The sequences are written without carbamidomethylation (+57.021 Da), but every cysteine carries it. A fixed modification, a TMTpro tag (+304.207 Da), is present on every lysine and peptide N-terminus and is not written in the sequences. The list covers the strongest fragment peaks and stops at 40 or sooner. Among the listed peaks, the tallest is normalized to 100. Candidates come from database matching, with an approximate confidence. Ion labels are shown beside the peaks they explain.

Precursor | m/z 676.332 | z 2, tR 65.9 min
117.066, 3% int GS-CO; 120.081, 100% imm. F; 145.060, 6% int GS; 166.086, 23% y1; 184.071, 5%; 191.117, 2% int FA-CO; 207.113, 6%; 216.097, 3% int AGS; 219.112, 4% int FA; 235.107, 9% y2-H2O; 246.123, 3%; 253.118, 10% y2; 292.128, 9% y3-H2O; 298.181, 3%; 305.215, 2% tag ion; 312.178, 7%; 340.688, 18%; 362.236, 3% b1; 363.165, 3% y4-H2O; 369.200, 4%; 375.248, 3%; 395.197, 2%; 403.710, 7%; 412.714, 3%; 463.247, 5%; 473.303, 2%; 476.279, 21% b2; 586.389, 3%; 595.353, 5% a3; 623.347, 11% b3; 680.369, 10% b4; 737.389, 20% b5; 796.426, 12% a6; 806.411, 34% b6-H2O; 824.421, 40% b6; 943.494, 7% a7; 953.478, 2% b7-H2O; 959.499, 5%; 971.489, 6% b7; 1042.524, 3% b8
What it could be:
1. GNFGGSFAGSF (confidence 0.99)
Molecular formula: C56[13C]7H87N13[15N]2O18
Matched intensity: 82%
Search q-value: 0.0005
Neutral mass: 1350.649 Da
Termini: one end was not made by the enzyme

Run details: The specimen is from Homo sapiens. Sample conditions: material: cells. Digest: trypsin. Note that fragmentation was by HCD.